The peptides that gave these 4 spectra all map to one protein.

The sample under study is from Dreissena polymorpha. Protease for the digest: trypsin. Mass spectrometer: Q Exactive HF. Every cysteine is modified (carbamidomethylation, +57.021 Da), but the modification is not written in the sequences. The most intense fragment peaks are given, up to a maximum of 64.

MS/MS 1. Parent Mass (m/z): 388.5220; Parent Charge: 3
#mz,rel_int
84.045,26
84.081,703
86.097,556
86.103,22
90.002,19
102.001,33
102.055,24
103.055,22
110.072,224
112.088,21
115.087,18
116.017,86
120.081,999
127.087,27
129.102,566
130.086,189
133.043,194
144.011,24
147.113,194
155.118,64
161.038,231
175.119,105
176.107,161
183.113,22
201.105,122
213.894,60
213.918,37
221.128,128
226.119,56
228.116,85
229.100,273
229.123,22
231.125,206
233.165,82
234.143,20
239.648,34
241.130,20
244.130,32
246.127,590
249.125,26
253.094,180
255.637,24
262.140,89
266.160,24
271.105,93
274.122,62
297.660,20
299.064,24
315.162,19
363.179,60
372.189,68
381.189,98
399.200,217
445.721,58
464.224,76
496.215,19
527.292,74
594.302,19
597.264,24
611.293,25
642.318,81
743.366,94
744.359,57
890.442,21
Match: CIFTDKHDK
P(correct): 99%
Assigned peaks:
- immonium K-NH3, 84.081
- immonium L/I, 86.097
- immonium H, 110.072
- immonium F, 120.081
- y1-H2O+, 129.102
- y1-NH3+, 130.086
- a1+, 133.043
- y1+, 147.113
- internal FT-CO, 221.128
- y2-H2O+, 244.130
- a2+, 246.127
- internal FT, 249.125
- internal HD, 253.094
- y4-NH3++, 255.637
- y2+, 262.140
- internal KH, 266.160
- b2+, 274.122
- y6-H2O++, 363.179
- y6++, 372.189
- y3-H2O+, 381.189
- y3+, 399.200
- y7++, 445.721
- internal DKHD, 496.215
- y4+, 527.292
- y5+, 642.318
- y6+, 743.366
- y7+, 890.442

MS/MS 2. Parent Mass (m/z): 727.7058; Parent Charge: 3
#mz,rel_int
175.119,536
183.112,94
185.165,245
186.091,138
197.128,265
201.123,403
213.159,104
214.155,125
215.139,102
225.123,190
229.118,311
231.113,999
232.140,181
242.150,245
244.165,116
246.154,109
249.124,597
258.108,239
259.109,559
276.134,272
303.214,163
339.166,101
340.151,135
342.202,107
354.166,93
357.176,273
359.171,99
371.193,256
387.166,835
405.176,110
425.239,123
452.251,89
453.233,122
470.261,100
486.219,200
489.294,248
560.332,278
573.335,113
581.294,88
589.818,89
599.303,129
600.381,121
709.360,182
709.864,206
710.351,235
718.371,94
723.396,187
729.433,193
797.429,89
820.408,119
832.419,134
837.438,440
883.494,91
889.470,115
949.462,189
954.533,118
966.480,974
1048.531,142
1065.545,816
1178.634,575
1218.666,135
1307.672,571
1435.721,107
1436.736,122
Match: EFQLDLQELVENYAWKR
P(correct): 99%
Assigned peaks:
- y1+, 175.119
- internal LV-CO, 185.165
- internal LD-CO, 201.123
- internal LV, 213.159
- internal QL-CO, 214.155
- internal LD, 229.118
- internal QL, 242.150
- a2+, 249.124
- internal QE, 258.108
- b2-H2O+, 259.109
- internal FQ, 276.134
- y2+, 303.214
- internal LDL, 342.202
- internal QLD, 357.176
- internal LQE, 371.193
- b3-H2O+, 387.166
- b3+, 405.176
- internal QLDL, 470.261
- internal DLQE, 486.219
- y3+, 489.294
- y4+, 560.332
- y9++, 589.818
- y11-H2O++, 709.360
- y11-NH3++, 709.864
- y11++, 718.371
- y5+, 723.396
- y6-NH3+, 820.408
- y13++, 832.419
- y6+, 837.438
- y7-NH3+, 949.462
- y7+, 966.480
- y8-NH3+, 1048.531
- y8+, 1065.545
- y9+, 1178.634
- y10+, 1307.672
- y11+, 1435.721
- y11+ M+1, 1436.736

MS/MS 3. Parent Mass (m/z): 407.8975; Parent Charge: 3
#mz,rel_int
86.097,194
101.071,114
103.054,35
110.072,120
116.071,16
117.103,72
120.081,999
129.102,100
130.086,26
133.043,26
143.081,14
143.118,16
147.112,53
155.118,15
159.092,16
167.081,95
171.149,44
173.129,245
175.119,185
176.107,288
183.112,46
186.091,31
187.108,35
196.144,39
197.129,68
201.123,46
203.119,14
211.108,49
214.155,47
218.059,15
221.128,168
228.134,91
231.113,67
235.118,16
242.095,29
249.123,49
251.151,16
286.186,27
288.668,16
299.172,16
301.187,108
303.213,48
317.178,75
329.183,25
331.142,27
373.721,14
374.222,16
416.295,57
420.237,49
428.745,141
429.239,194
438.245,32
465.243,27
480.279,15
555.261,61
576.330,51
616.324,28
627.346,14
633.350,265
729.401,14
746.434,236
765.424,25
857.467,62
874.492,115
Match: FTVQLGCIKR
P(correct): 99%
Assigned peaks:
- immonium L/I, 86.097
- immonium Q, 101.071
- immonium F, 120.081
- immonium C(cam), 133.043
- internal TV-CO, 173.129
- y1+, 175.119
- internal TV-H2O, 183.112
- internal TV, 201.123
- internal GC, 218.059
- a2+, 221.128
- internal VQ, 228.134
- b2-H2O+, 231.113
- b2+, 249.123
- y2-NH3+, 286.186
- y4++, 288.668
- internal QLG, 299.172
- y2+, 303.213
- y5++, 317.178
- internal TVQ, 329.183
- internal LGC, 331.142
- y6++, 373.721
- y3+, 416.295
- y7-NH3++, 429.239
- y4+, 576.330
- y5-NH3+, 616.324
- y5+, 633.350
- y6-NH3+, 729.401
- y6+, 746.434
- y7-NH3+, 857.467
- y7+, 874.492

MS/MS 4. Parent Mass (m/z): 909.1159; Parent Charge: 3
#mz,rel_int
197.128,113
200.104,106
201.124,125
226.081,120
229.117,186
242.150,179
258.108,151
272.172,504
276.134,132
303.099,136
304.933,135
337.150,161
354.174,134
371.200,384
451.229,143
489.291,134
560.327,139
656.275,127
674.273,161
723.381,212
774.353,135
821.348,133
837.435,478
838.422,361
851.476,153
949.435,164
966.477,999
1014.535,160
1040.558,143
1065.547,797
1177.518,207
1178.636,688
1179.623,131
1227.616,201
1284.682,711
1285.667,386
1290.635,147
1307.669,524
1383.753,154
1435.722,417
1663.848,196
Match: [Acetyl]-MENKEFQLDLQELVENYAWKR
P(correct): 99%
Assigned peaks:
- internal LD-CO, 201.124
- internal LD, 229.117
- internal QL, 242.150
- internal QE, 258.108
- internal FQ, 276.134
- b2+, 303.099
- y3+, 489.291
- y4+, 560.327
- b5-H2O+, 656.275
- b5+, 674.273
- y5+, 723.381
- b12++, 774.353
- b6+, 821.348
- y6+, 837.435
- y7-NH3+, 949.435
- y7+, 966.477
- y8+, 1065.547
- b9+, 1177.518
- y9+, 1178.636
- y10-NH3+, 1290.635
- y10+, 1307.669
- y11+, 1435.722
- y13+, 1663.848

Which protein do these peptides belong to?
Uncharacterized protein (DPMN_138111, A0A9D4JGZ5).

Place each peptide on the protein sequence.
MENKEFQLDLQELVENYAWKR (1-21), EFQLDLQELVENYAWKR (5-21), FTVQLGCIKR (22-31), CIFTDKHDK (214-222).

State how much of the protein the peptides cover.
Of 281 residues, they cover 40 (14%).